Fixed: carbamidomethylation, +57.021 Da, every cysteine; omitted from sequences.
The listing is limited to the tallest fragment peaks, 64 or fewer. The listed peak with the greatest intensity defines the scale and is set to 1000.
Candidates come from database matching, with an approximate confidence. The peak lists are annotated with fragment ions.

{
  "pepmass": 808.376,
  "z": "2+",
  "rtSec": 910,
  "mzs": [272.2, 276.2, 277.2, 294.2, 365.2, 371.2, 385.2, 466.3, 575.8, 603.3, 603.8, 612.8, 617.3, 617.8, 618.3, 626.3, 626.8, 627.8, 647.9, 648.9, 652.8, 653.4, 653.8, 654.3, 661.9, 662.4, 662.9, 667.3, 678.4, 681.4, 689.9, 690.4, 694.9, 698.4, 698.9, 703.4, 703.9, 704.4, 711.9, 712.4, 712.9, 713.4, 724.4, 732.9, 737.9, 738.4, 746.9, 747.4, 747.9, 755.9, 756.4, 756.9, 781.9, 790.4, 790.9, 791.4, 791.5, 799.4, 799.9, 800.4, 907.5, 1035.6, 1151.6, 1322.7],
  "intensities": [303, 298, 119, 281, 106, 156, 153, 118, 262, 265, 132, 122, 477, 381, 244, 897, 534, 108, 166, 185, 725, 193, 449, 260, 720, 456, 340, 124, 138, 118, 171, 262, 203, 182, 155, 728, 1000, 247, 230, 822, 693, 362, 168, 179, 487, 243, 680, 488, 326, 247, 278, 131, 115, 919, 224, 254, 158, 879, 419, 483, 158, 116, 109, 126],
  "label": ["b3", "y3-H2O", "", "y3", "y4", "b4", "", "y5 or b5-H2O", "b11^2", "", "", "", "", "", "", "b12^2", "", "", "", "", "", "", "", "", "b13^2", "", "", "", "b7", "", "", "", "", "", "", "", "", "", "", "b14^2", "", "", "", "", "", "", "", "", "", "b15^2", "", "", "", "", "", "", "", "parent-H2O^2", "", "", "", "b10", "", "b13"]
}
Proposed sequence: VGDVLGHLDEDTATSS (99%)
PTMs: none | Calculated monoisotopic mass: 1614.7373 Da | Explained intensity: 26% | Bond coverage: 9 of 15 | Protein's organism: Saccharomyces cerevisiae | Observed mass: 1614.737 Da | Order taken from the database: V1-D3, L5-H7, L8-E10

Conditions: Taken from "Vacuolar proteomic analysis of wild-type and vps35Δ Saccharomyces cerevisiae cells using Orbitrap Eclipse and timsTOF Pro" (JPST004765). Organism of origin: Saccharomyces cerevisiae. Vacuoles isolated from stationary-phase yeast cells; label-free LC-MS/MS acquired on Orbitrap Eclipse and timsTOF Pro for cross-validation. Sample conditions: strain: BY4741; material: isolated vacuoles; genotype: wild type; time: stationary phase. Proteins were proteolysed with trypsin. The fragment scans are low resolution (about ±0.5 m/z).